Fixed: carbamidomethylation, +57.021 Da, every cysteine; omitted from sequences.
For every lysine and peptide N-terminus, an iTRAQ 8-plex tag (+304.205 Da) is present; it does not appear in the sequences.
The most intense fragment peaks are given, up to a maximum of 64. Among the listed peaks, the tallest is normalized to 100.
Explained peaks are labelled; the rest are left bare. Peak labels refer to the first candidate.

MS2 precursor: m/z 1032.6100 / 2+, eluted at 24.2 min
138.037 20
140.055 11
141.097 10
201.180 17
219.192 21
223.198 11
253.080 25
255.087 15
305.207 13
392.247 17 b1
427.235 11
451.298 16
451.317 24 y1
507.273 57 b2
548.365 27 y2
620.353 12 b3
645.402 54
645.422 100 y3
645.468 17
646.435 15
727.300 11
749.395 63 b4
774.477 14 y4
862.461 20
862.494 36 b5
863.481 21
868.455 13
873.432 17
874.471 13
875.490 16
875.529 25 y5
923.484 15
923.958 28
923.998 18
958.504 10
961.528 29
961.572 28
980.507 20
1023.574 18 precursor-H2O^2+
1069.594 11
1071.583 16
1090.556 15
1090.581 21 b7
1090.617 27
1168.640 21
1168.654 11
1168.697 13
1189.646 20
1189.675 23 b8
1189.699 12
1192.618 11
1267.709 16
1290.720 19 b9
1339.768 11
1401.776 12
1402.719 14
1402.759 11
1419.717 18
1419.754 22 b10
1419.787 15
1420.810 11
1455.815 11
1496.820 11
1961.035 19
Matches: {"SDLEIVEVTEPPK": "99%"}
Modified residues: only the fixed ones
Chemical formula: C78[13C]14H154N20[15N]2O30
Intensity explained: 37%
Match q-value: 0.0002
Precursor neutral mass: 2063.205 Da
Stretches of unproven order: V6-E7

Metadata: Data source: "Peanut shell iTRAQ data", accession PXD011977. Taxonomy: Arachis hypogaea. Enzyme: trypsin. Instrument of acquisition: TripleTOF 5600.